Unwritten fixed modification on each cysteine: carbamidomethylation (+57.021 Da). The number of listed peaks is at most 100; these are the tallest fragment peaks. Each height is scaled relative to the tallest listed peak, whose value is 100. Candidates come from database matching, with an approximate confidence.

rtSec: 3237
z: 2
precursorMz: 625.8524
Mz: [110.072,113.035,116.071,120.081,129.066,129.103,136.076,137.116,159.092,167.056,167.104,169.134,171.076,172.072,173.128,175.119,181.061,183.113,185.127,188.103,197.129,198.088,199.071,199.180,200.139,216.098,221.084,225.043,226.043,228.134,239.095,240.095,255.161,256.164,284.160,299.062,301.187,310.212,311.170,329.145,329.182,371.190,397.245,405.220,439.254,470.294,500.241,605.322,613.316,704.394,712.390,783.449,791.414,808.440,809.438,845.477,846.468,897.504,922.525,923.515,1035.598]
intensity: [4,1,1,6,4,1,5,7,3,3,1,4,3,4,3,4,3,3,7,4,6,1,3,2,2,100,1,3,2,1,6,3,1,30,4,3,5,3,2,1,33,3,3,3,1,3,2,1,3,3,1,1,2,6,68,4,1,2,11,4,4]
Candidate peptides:
* TNIIPVIEDAR(+10) [95%]
Formula: C48[13C]6H93N11[15N]4O18 | Precursor mass error: -0.3 ppm | Backbone bonds with an ion: 9 of 10 | Observed mass: 1249.690 Da
Peak labels: 216.098 = b2; 809.438 = y7; 329.182 = b3; 256.164 = y2; 922.525 = y8; 185.127 = y1; 197.129 = int. PV; 301.187 = a3; 169.134 = int. PV-CO; 1035.598 = y9; 188.103 = a2; 405.220 = y7²⁺; 613.316 = y5; 310.212 = int. IPV; 371.190 = y3; 199.071 = b2-NH3; 200.139 = int. NI-CO; 311.170 = b3-H2O; 500.241 = y4; 712.390 = y6; 439.254 = int. PVIE; 228.134 = int. NI; 198.088 = b2-H2O

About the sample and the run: The origin of the sample is Homo sapiens. Sample details: strain: HEK293T; material: nuclear extract pull-down; extract: mononucleosome pull-down, in-gel digest; bait: H2AK119ub1 mononucleosome and unmodified H2A mononucleosome mixed. The peptides result from digestion with trypsin. Setup: Q Exactive, HCD.